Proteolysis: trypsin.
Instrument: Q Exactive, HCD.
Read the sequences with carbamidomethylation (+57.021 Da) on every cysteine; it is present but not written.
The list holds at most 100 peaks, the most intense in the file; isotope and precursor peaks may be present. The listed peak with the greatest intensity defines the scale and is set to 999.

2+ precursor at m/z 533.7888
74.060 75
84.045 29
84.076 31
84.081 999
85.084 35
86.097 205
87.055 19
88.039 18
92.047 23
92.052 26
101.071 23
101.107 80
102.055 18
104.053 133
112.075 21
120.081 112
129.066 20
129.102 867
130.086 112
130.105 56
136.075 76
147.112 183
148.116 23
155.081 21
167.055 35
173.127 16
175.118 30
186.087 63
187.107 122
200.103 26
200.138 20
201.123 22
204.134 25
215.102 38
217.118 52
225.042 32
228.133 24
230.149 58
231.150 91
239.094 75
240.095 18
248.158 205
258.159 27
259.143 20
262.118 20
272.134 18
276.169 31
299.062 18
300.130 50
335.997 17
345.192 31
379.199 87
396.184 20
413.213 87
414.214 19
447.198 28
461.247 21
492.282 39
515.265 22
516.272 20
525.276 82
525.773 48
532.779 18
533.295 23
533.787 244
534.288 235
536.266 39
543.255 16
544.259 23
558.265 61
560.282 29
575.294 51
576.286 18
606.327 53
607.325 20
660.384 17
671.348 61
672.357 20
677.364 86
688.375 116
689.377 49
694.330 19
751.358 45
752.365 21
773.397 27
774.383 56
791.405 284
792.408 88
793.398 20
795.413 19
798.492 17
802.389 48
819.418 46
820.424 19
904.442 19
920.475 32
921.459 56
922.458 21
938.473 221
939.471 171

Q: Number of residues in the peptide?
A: Residues: 9.

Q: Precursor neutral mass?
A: Take the m/z, subtract 1.00728, multiply what remains by 2, and you get 1065.563 Da.

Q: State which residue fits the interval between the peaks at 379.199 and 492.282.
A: The step is 113.083; leucine or isoleucine (L/I) has residue mass 113.084 and matches it.

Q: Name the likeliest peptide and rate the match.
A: KFNANLMTK (very high)

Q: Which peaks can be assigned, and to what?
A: 147.112 = y1, 248.158 = y2, 379.199 = y3, 492.282 = y4, 606.327 = y5, 677.364 = y6, 791.405 = y7, 938.473 = y8, 276.169 = b2, 461.247 = b4, 575.294 = b5, 688.375 = b6, 819.418 = b7, 129.102 = y1-18, 130.086 = y1-17, 230.149 = y2-18, 773.397 = y7-18, 774.383 = y7-17, 258.159 = b2-18, 259.143 = b2-17, 558.265 = b5-17, 671.348 = b6-17, 802.389 = b7-17, 101.107 = a1, 660.384 = a6, 525.276 = precursor-17^2, 533.787 = precursor^2, 186.087 = internal NA, 200.138 = internal NL-28, 228.133 = internal NL, 262.118 = internal FN, 300.130 = internal NAN, 413.213 = internal NANL, 447.198 = internal FNAN, 74.060 = immonium T, 84.081 = immonium K-17, 86.097 = immonium L/I, 87.055 = immonium N, 104.053 = immonium M, 120.081 = immonium F, 85.084 = immonium K-17+i, 130.105 = y1-18+i, 148.116 = y1+i, 414.214 = internal NANL+i, 525.773 = precursor-17^2+i, 534.288 = precursor^2+i, 607.325 = y5+i, 672.357 = b6-17+i, 689.377 = b6+i, 792.408 = y7+i, 820.424 = b7+i, 939.471 = y8+i

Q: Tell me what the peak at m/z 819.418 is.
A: m/z 819.418 represents b7, namely the first 7 residues (KFNANLM), charge 1+.

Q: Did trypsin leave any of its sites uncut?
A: 1 in total, after K1.